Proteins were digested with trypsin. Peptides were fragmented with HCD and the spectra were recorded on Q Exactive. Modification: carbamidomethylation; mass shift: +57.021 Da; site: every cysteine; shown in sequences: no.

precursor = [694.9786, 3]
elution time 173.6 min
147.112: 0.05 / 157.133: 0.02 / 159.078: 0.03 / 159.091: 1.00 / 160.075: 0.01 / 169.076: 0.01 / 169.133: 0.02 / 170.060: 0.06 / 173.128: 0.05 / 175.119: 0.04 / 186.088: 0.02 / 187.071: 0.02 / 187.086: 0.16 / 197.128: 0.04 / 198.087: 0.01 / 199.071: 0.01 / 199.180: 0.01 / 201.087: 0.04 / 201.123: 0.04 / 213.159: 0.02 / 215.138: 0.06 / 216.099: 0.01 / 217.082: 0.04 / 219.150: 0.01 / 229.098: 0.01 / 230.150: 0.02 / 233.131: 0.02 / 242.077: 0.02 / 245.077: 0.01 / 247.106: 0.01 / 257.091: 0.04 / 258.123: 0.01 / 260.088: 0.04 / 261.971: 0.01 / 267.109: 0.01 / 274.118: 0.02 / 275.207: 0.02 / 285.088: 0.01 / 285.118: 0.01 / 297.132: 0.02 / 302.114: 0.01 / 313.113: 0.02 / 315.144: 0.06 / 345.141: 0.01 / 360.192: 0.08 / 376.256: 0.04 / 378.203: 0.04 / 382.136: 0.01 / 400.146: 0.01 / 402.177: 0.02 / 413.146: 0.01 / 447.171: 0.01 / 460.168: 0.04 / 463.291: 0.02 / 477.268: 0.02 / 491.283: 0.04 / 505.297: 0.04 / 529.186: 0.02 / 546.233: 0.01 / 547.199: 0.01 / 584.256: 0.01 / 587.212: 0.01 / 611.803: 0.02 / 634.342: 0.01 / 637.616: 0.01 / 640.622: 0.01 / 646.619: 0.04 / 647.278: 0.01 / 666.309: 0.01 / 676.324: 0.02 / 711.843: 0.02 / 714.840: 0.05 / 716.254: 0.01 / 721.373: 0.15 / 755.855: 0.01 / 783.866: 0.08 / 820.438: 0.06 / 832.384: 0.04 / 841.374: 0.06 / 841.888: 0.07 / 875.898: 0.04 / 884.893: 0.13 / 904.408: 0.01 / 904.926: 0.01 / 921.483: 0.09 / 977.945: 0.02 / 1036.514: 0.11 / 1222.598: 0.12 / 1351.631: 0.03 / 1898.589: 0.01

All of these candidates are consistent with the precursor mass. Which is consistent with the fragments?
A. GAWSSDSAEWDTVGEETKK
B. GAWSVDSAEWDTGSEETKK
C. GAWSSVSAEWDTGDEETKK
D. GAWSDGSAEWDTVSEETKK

The answer is D.

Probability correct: 99%
Marked peaks: 147.112 y1 | 159.091 W immonium | 173.128 int. TV-CO | 198.087 int. GSA-H2O | 199.071 int. DT-H2O | 201.087 int. AE | 201.123 int. TV | 216.099 int. GSA | 217.082 int. DT | 230.150 int. TK | 242.077 int. SDG-H2O | 258.123 int. AW | 260.088 int. SDG | 274.118 int. WS | 275.207 y2 | 297.132 b3-H2O | 302.114 int. WD | 315.144 b3 | 345.141 int. GSAE | 376.256 y3 | 402.177 b4 | 447.171 int. SEET | 505.297 y4 | 611.803 y10++ | 634.342 y5 | 676.324 y11++ | 711.843 y12++ | 721.373 y6 | 783.866 y14++ | 820.438 y7 | 832.384 y15-H2O++ | 841.374 y15++ | 875.898 y16-H2O++ | 884.893 y16++ | 921.483 y8 | 977.945 y17++ | 1036.514 y9 | 1222.598 y10 | 1351.631 y11